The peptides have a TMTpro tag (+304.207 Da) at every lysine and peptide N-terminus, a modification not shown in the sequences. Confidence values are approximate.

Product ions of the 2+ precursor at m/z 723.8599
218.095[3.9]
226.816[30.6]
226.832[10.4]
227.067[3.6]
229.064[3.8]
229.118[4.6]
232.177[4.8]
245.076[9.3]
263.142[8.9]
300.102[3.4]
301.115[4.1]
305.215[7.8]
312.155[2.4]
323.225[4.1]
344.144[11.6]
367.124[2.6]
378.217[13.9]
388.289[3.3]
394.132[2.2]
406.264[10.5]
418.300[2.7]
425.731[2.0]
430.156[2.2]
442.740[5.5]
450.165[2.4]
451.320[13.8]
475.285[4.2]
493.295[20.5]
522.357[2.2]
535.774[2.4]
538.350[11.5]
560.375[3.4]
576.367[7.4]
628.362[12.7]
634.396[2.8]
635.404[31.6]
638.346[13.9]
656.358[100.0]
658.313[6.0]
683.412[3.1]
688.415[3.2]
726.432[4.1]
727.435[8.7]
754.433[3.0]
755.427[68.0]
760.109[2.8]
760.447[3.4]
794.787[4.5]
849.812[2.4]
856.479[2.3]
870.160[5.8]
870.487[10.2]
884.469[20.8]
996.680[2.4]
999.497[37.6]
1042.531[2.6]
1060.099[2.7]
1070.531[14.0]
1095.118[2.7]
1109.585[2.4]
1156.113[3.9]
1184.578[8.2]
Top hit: TSYVEDANML
Match confidence: confident
Elemental formula: C56[13C]7H100N12[15N]2O22S | Explained intensity: 61% | Bonds covered: 8 of 9 | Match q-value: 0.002 | Taxon: Bdellovibrio bacteriovorus
Fragment assignments:
227.067  int ED-H2O
229.118  int VE
245.076  int ED
263.142  y2
301.115  int DAN
305.215  intact tag
344.144  int VED
406.264  b1
430.156  int EDAN
475.285  b2-H2O
493.295  b2
628.362  a3
638.346  b3-H2O
656.358  b3
727.435  a4
755.427  b4
856.479  a5
884.469  b5
999.497  b6
1070.531  b7
1184.578  b8

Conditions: The protease used was trypsin. MS/MS acquired on Orbitrap Fusion Lumos.